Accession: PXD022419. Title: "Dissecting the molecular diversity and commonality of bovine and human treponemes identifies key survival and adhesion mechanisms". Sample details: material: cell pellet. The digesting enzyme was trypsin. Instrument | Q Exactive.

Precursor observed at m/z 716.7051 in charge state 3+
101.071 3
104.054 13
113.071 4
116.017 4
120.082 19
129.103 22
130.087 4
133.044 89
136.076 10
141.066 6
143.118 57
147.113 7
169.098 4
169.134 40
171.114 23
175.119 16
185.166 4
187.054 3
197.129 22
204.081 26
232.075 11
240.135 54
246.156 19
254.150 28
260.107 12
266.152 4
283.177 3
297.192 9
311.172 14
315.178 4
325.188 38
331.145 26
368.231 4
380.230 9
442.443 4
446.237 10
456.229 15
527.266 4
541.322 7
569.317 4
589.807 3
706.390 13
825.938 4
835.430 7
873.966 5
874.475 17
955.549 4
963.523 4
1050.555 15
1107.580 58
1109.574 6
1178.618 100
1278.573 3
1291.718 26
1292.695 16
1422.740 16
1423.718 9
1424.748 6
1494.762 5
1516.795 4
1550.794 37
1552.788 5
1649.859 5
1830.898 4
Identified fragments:
1178.618 → y_11
133.044 → immonium C(cam)
1107.580 → y_10
143.118 → a_2
169.134 → internal PV-28
325.188 → internal APVG
1550.794 → y_15
254.150 → internal PVG
331.145 → b_3
1291.718 → y_12
204.081 → internal C(cam)A-28
171.114 → b_2
197.129 → internal PV
120.082 → immonium F
246.156 → y_2
175.119 → y_1
1422.740 → y_13
1050.555 → y_9
456.229 → internal PVGAM
104.054 → immonium M
706.390 → y_6
260.107 → internal GAM
232.075 → internal C(cam)A
446.237 → y_4
835.430 → y_7
873.966 → y_17^2+
1649.859 → y_16
963.523 → y_8
169.098 → internal AP
589.807 → y_11^2+
Best candidate: GLC(cam)APVGAMLAGSKEFIAEAR (confidence 99%)
Modified residues: carbamidomethylation on C3 | Calculated monoisotopic mass: 2147.0867 Da | Bond coverage: 16 of 20 | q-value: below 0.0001 | Precursor neutral mass: 2147.093 Da | Order taken from the database: G1-L2, G7-A8, F16-I17, A18-E19